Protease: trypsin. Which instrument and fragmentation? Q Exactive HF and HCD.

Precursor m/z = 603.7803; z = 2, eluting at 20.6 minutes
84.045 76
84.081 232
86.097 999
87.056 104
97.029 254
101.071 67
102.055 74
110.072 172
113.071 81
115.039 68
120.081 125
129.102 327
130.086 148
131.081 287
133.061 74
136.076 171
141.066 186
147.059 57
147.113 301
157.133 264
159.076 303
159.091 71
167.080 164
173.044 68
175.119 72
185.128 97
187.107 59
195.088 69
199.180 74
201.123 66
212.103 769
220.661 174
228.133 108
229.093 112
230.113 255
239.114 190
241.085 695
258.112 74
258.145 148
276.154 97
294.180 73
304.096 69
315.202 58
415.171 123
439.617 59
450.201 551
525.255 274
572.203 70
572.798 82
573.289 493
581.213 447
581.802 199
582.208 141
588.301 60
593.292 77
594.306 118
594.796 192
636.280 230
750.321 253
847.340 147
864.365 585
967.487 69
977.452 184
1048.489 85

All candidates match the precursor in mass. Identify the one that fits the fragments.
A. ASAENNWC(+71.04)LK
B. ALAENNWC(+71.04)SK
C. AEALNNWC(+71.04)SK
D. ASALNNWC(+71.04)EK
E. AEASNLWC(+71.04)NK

Which one? D, ASALNNWC(+71.04)EK.

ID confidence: 0.90
Assigned peaks:
86.097,imm(L/I)
212.103,b3-H2O
864.365,y6
450.201,y3
129.102,y1-H2O
159.076,b2
147.113,y1
131.081,a2
157.133,int. AL-CO
230.113,b3
750.321,y5
84.081,imm(K-NH3)
636.280,y4
141.066,b2-H2O
977.452,y7
130.086,y1-NH3
258.145,y2-H2O
847.340,y6-NH3
415.171,int. NNW
229.093,int. NN
228.133,int. LN
87.056,imm(N)
185.128,int. AL
276.154,y2
1048.489,y8
84.045,imm(E-H2O)
102.055,imm(E)
159.091,imm(W)
304.096,int. C(+71.04)E